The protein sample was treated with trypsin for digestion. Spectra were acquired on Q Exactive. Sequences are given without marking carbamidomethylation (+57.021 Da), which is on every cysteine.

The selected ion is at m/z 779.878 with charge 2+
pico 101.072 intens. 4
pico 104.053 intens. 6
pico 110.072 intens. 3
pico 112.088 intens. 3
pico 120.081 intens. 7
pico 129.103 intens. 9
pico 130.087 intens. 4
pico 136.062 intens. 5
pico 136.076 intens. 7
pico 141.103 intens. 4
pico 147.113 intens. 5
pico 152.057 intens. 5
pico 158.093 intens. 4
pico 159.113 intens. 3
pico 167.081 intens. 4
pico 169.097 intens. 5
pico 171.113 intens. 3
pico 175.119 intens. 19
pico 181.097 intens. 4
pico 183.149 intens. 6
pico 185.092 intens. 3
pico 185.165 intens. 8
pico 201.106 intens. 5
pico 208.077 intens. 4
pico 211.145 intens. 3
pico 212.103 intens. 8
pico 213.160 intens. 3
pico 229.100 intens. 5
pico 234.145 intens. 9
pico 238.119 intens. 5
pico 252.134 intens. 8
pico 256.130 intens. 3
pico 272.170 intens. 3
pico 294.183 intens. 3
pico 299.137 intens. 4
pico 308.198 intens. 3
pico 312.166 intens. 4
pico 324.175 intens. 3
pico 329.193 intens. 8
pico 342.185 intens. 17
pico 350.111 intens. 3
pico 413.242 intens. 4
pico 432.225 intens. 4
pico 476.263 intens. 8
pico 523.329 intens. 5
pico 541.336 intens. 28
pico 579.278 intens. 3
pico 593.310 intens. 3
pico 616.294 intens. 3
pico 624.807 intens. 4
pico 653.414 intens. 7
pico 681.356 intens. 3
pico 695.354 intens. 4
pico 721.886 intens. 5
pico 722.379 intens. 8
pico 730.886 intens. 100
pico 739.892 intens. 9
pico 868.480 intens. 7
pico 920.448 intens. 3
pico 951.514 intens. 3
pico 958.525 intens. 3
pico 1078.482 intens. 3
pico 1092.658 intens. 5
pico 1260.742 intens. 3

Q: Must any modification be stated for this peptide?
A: Yes, the peptide has phosphorylation on T6.

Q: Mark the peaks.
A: y1 (147.113), y2 (234.145), y5 (541.336), y8 (868.480), b2 (229.100), b3 (342.185), y1-H2O (129.103), y1-NH3 (130.087), y5-H2O (523.329), y9-H3PO4 (951.514), y9-H3PO4^2+ (476.263), b3-H2O (324.175), b6-H3PO4 (593.310), b9-H3PO4 (920.448), a2 (201.106), PA-CO internal (141.103), PA internal (169.097), PL-CO internal (183.149), PL internal (211.145), PLP internal (308.198), PAT[+79.9663] internal (350.111), immonium M (104.053)

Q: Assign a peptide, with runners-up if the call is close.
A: MPLPAT[+79.9663]PTEPPLSK 90%

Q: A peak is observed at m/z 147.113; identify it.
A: Ion: y1. m/z: 147.113. Corresponds to the last residue (K), charge 1+.

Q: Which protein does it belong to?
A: Rho GAP domain-containing protein (NCU02524, Q7SHT9), residues 412 to 425.

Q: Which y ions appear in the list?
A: y1, y2, y5 and y8.